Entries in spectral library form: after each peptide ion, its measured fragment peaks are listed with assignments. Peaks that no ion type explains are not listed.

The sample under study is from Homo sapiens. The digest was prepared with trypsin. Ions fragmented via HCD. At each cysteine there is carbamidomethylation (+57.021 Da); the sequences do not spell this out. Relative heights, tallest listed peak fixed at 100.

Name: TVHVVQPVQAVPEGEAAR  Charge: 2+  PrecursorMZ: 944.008
110.0719 (rel. 11.8) [imm H];
175.1194 (rel. 5.1) [y1];
209.1400 (rel. 4.4) [internal-VH-28];
237.1348 (rel. 8.2) [internal-VH];
317.1934 (rel. 3.8) [y3];
336.2028 (rel. 5.7) [internal-VHV];
338.1827 (rel. 53.3) [b3];
409.2560 (rel. 5.3) [a4];
437.2517 (rel. 55.6) [b4];
464.2635 (rel. 11.0) [internal-HVVQ];
503.2577 (rel. 6.2) [y5];
536.3188 (rel. 29.7) [b5];
646.3665 (rel. 5.0) [b6-18];
664.3795 (rel. 31.9) [b6];
729.3548 (rel. 25.0) [y7];
828.4184 (rel. 8.4) [y8];
835.4435 (rel. 6.0) [y16-17^2+];
843.9503 (rel. 22.1) [y16^2+];
899.4606 (rel. 11.5) [y9];
935.4973 (rel. 7.6) [precursor-17^2+];
1158.6633 (rel. 8.1) [b11];
1223.6384 (rel. 100.0) [y12];
1334.6819 (rel. 8.8) [y13-17];
1351.6967 (rel. 33.3) [y13];
1450.7679 (rel. 38.7) [y14];
1549.8318 (rel. 10.1) [y15]
How sure: 99%

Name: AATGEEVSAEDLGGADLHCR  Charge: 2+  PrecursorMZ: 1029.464
175.1190 (rel. 9.2) [y1];
283.1404 (rel. 5.1) [b4-18];
288.1180 (rel. 9.9) [internal-TGE];
316.1144 (rel. 8.5) [internal-GEE];
335.1501 (rel. 21.5) [y2];
359.1573 (rel. 4.9) [internal-ATGE];
412.1839 (rel. 6.3) [b5-18];
417.1609 (rel. 14.1) [internal-TGEE];
430.1931 (rel. 10.7) [b5];
472.2101 (rel. 22.2) [y3];
541.2265 (rel. 18.8) [b6-18];
559.2367 (rel. 25.1) [b6];
585.2949 (rel. 30.9) [y4];
630.3104 (rel. 9.2) [a7];
640.2957 (rel. 17.3) [b7-18];
658.3049 (rel. 20.5) [b7];
700.3187 (rel. 10.3) [y5];
727.3258 (rel. 7.4) [b8-18];
745.3364 (rel. 8.2) [b8];
771.3575 (rel. 5.2) [y6];
798.3622 (rel. 6.6) [b9-18];
814.8726 (rel. 8.7) [y15^2+];
828.3829 (rel. 16.9) [y7];
879.3907 (rel. 4.7) [y16^2+];
885.4011 (rel. 59.0) [y8];
907.9027 (rel. 8.7) [y17^2+];
949.4222 (rel. 4.3) [y18-18^2+];
949.9214 (rel. 5.6) [y18-17^2+];
958.4274 (rel. 19.9) [y18^2+];
998.4847 (rel. 42.9) [y9];
1020.4602 (rel. 22.4) [precursor-18^2+];
1060.4436 (rel. 7.5) [b11];
1113.5125 (rel. 34.8) [y10];
1242.5549 (rel. 38.1) [y11];
1313.5916 (rel. 37.1) [y12];
1382.6143 (rel. 4.7) [y13-18];
1400.6254 (rel. 100.0) [y13];
1499.6954 (rel. 25.8) [y14];
1628.7290 (rel. 12.2) [y15];
1814.7998 (rel. 4.4) [y17]
How sure: 99%